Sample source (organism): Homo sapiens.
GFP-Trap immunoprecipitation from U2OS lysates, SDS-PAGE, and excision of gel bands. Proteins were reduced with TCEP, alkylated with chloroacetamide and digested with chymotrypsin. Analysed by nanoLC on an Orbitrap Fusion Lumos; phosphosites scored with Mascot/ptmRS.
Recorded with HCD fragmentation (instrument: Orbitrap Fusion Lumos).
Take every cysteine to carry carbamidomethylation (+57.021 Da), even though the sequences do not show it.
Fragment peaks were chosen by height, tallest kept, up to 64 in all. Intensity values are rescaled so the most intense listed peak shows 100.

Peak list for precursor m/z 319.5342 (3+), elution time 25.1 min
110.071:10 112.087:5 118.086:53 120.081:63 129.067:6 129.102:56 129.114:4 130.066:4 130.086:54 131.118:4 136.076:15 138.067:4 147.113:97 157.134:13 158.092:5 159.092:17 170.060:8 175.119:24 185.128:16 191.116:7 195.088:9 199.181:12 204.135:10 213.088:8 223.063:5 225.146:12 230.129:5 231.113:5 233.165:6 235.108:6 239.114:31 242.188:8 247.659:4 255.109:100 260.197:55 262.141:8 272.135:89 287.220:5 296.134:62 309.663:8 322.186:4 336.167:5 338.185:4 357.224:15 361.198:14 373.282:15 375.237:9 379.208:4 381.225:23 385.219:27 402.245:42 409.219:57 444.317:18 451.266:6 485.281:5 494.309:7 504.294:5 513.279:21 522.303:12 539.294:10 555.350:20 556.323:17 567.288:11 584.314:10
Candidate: DRIQALLK (0.99)
Precursor mass error: -0.7 ppm
Observed mass: 955.581 Da
Order not fixed by the main ion series: D1-R2
Peak assignments: 112.087 = imm R-NH3 | 129.102 = y1-H2O | 129.114 = imm R | 130.086 = y1-NH3 | 147.113 = y1 | 157.134 = AL-CO internal | 185.128 = AL internal | 242.188 = y2-H2O | 255.109 = b2-NH3 | 260.197 = y2 | 272.135 = b2 | 357.224 = a3 | 373.282 = y3 | 385.219 = b3 | 444.317 = y4 | 485.281 = a4 | 513.279 = b4 | 555.350 = y5-NH3 | 556.323 = a5 | 567.288 = b5-NH3 | 584.314 = b5